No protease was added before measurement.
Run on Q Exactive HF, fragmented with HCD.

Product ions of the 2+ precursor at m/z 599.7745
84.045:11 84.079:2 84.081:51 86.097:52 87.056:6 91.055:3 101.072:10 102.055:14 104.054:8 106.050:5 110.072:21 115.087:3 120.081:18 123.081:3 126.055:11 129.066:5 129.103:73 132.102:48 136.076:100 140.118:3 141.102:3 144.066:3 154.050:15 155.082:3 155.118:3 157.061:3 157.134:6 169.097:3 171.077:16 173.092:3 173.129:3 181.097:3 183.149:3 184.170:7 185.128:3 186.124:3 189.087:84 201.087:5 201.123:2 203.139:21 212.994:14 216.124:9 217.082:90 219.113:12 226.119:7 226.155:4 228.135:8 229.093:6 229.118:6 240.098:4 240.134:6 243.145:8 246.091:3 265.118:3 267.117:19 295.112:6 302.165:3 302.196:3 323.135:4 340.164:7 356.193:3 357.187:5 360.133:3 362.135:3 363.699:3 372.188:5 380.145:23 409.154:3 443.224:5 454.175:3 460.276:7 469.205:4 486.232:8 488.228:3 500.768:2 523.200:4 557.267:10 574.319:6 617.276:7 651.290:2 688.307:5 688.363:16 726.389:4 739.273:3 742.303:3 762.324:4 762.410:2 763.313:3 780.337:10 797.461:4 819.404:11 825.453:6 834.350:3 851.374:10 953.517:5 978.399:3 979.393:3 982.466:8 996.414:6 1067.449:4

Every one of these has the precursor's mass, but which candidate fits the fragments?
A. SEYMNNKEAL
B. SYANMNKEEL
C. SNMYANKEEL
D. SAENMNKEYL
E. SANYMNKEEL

SEYMNNKEAL, labeled A. A count of matched b and y ions gives 12 for A, 2 for B, 2 for C, 2 for D and 2 for E.

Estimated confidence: very high, 99%
Peak identities: 84.05 = imm E-H2O, 84.08 = imm K-NH3, 86.10 = imm L/I, 87.06 = imm N, 102.06 = imm E, 104.05 = imm M, 132.10 = y1, 136.08 = imm Y, 173.09 = internal-EA-CO, 185.13 = y2-H2O, 189.09 = a2, 201.09 = internal-EA, 203.14 = y2, 217.08 = b2, 229.09 = internal-NN, 243.15 = internal-NK, 246.09 = internal-MN, 267.12 = internal-YM-CO, 295.11 = internal-YM, 357.19 = internal-NNK, 360.13 = internal-MNN, 362.14 = b3-H2O, 372.19 = internal-NKE, 380.15 = b3, 409.15 = internal-YMN, 443.22 = internal-NKEA, 460.28 = y4, 486.23 = internal-NNKE, 488.23 = internal-MNNK, 523.20 = internal-YMNN, 574.32 = y5, 688.36 = y6, 739.27 = b6, 819.40 = y7, 978.40 = b8-H2O, 979.39 = b8-NH3, 982.47 = y8, 996.41 = b8, 1067.45 = b9